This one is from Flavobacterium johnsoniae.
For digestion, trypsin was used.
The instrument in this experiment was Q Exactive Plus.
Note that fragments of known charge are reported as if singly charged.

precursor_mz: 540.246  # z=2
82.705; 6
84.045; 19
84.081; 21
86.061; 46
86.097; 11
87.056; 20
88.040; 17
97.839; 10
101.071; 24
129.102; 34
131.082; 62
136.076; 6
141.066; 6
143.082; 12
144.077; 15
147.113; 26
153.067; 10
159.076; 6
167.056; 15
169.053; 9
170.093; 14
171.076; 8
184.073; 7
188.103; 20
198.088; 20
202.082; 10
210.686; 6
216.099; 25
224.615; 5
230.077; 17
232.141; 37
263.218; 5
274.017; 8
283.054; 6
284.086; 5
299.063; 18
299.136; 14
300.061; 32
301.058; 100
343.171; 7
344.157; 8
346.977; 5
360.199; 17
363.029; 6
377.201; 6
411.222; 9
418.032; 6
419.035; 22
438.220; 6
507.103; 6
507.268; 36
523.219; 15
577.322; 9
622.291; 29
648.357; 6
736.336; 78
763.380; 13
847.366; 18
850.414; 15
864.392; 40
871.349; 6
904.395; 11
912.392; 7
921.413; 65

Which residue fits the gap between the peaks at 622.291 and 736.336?
That is a gap of 114.045, so it matches asparagine (N) (residue mass 114.043).

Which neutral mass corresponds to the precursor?
A neutral mass of 1078.477 Da follows from (m/z − 1.00728) × 2.

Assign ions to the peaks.
232.141 = y2, 360.199 = y3, 507.268 = y4, 622.291 = y5, 736.336 = y6, 864.392 = y7, 921.413 = y8, 159.076 = b1, 216.099 = b2, 344.157 = b3, 343.171 = y3-NH3, 847.366 = y7-NH3, 904.395 = y8-NH3, 198.088 = b2-H2O, 131.082 = a1, 188.103 = a2, 202.082 = internal ND-CO, 230.077 = internal ND, 84.045 = imm(Q-NH3), 87.056 = imm(N), 88.040 = imm(D), 101.071 = imm(Q)

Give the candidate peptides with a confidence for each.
{"[Carbamidomethyl]-TGQNDFQGR": "85%", "none of these": "15%"}

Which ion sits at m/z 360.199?
The identity of the m/z 360.199 peak is y3: the last 3 residues (QGR), charge 1+.